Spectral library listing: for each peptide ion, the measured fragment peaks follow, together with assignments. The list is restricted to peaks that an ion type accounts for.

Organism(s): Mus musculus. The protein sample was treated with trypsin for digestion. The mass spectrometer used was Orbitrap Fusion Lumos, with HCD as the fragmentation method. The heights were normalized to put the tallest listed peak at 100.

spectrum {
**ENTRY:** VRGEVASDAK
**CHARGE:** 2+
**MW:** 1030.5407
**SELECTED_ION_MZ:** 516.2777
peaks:
129.102 ... 25 y1-H2O
130.086 ... 12 y1-NH3
147.113 ... 23 y1
200.141 ... 5 y2-H2O
218.151 ... 38 y2
239.151 ... 6 b2-NH3
256.177 ... 3 b2
262.152 ... 2 b5-H2O 2+
306.680 ... 1 b6 2+
333.179 ... 6 y3
398.703 ... 1 b8-H2O 2+
420.209 ... 3 y4
425.218 ... 2 b4-NH3
442.244 ... 5 b4
491.249 ... 1 y5
541.313 ... 6 b5
590.319 ... 1 y6
612.353 ... 10 b6
681.378 ... 2 b7-H2O
699.386 ... 6 b7
796.400 ... 3 b8-H2O
797.392 ... 2 b8-NH3
814.411 ... 100 b8
885.444 ... 21 b9
}
Confidence in the match: confident, 99%

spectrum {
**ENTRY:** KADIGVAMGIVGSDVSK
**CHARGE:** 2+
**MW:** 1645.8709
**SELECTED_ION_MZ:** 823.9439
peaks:
129.102 ... 100 y1-H2O
130.085 ... 19 y1-NH3
147.112 ... 30 y1
157.097 ... 8 internal GV
172.144 ... 7 a2
182.128 ... 9 b2-H2O
183.112 ... 7 b2-NH3
187.107 ... 7 internal VS
200.139 ... 13 b2
201.123 ... 11 internal DI-CO
216.134 ... 19 y2-H2O
228.134 ... 6 internal GVA
229.118 ... 6 internal DI
234.145 ... 72 y2
270.181 ... 8 internal IGV
286.141 ... 14 internal DIG
297.156 ... 23 b3-H2O
298.142 ... 13 b3-NH3
315.167 ... 55 b3
333.213 ... 30 y3
385.206 ... 12 internal DIGV
400.255 ... 36 a4
422.228 ... 7 b9 2+
428.248 ... 24 b4
430.226 ... 14 y4-H2O
448.241 ... 19 y4
457.273 ... 9 a5
467.258 ... 8 b5-H2O
485.267 ... 12 b5
517.262 ... 7 y5-H2O
535.272 ... 20 y5
566.322 ... 6 b6-H2O
574.280 ... 10 y6-H2O
584.339 ... 32 b6
592.295 ... 83 y6
627.378 ... 7 a7
655.378 ... 24 b7
673.345 ... 10 y7-H2O
691.363 ... 63 y7
786.418 ... 19 b8
804.441 ... 15 y8
843.443 ... 44 b9
861.469 ... 52 y9
928.527 ... 13 a10
956.519 ... 52 b10
992.507 ... 45 y10
1055.578 ... 17 b11
1063.544 ... 70 y11
1162.612 ... 18 y12
1201.627 ... 7 y13-H2O
1219.626 ... 56 y13
1314.665 ... 27 b14
1332.718 ... 12 y14
1447.745 ... 12 y15
1518.769 ... 19 y16
}
Confidence in the match: confident, 99%

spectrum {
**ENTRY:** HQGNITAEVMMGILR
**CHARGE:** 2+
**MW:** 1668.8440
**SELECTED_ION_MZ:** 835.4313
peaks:
171.113 ... 2 internal GI
175.118 ... 10 y1
186.087 ... 3 internal QG
228.133 ... 4 internal NI
248.114 ... 7 b2-H2O
249.098 ... 19 b2-NH3
266.125 ... 34 b2
271.179 ... 2 y2-NH3
288.201 ... 3 y2
305.137 ... 5 b3-H2O
323.146 ... 3 b3
413.215 ... 2 internal QGNI
420.162 ... 2 b4-NH3
437.190 ... 10 b4
458.308 ... 4 y4
522.278 ... 8 a5
533.249 ... 2 b5-NH3
550.275 ... 8 b5
633.309 ... 2 b6-H2O
720.392 ... 9 y6
722.360 ... 2 b7
757.897 ... 5 y14-H2O 2+
819.459 ... 12 y7
826.423 ... 6 precursor-H2O 2+
851.400 ... 4 b8
948.503 ... 14 y8
950.468 ... 4 b9
1019.540 ... 23 y9
1120.587 ... 54 y10
1233.670 ... 15 y11
1347.712 ... 16 y12
1382.645 ... 2 b13
1386.729 ... 3 y13-H2O
1387.714 ... 4 y13-NH3
1404.736 ... 100 y13
1515.766 ... 11 y14-NH3
1532.795 ... 31 y14
}
Confidence in the match: confident, 99%

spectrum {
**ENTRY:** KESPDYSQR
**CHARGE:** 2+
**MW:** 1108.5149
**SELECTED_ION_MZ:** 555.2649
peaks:
175.119 ... 11 y1
213.087 ... 4 internal PD
240.135 ... 22 b2-H2O
241.124 ... 9 b2-NH3
258.146 ... 25 b2
286.152 ... 4 y2-NH3
300.123 ... 4 internal SPD
303.180 ... 2 y2
327.170 ... 2 b3-H2O
328.156 ... 4 b3-NH3
345.180 ... 8 b3
373.185 ... 4 y3-NH3
376.154 ... 2 internal PDY
383.184 ... 11 y6 2+
390.211 ... 8 y3
426.699 ... 3 y7 2+
536.250 ... 2 y4-NH3
546.759 ... 6 precursor-NH3 2+
553.276 ... 53 y4
557.262 ... 3 b5
668.303 ... 17 y5
747.351 ... 2 y6-H2O
748.333 ... 6 y6-NH3
765.356 ... 69 y6
834.377 ... 6 y7-H2O
835.366 ... 4 y7-NH3
852.389 ... 100 y7
963.420 ... 13 y8-H2O
964.404 ... 2 y8-NH3
981.430 ... 71 y8
}
Confidence in the match: confident, 99%